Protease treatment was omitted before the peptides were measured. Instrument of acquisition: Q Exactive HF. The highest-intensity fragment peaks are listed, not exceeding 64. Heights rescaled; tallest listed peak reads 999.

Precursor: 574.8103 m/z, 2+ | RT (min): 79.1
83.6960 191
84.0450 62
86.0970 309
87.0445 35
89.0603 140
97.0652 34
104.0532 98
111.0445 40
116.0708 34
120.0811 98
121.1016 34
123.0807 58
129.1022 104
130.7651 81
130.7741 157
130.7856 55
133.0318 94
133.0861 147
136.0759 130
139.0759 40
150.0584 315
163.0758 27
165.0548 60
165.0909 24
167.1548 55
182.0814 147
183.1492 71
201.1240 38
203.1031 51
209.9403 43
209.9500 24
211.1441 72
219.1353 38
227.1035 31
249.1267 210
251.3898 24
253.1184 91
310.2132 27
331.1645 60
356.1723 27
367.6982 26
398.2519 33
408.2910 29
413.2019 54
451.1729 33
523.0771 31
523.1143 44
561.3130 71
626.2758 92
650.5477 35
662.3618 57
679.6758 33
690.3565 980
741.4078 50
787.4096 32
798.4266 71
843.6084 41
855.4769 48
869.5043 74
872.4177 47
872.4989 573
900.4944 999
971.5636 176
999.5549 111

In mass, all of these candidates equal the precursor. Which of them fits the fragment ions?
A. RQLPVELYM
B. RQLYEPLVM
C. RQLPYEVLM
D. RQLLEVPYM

Best fit: B
The number of matched b and y ions is 3 for A, 8 for B, 4 for C and 3 for D.

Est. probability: 99%
Assigned peaks: {"imm(E-H2O)": 84.05, "imm(L/I)": 86.10, "imm(M)": 104.05, "imm(Y)": 136.08, "y1": 150.06, "internal PL-CO": 183.15, "internal PL": 211.14, "internal EP": 227.10, "y2": 249.13, "internal PLV": 310.21, "b3": 398.25, "b4": 561.31, "a5": 662.36, "b5": 690.36, "b6": 787.41, "a7": 872.50, "b7": 900.49, "a8": 971.56, "b8": 999.55}